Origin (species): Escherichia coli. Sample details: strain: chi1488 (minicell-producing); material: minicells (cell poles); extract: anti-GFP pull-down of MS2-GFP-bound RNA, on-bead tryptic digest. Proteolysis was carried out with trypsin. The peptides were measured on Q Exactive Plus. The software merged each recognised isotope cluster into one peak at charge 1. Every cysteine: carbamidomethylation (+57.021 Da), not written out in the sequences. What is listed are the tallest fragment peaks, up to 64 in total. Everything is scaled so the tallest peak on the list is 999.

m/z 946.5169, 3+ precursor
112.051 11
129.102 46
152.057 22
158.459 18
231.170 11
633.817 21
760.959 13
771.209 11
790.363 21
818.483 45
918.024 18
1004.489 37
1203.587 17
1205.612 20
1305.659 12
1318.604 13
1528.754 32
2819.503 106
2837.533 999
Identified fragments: {"y7": 790.363, "y9": 1004.489, "y11": 1203.587, "y22++": 1205.612, "y24++": 1305.659, "y12": 1318.604, "y14": 1528.754}
Proposed sequence: KVTVQQVLVKGEPIDAQTLQAEESAR (60%); else something unlisted (40%)
Neutral mass: 2836.529 Da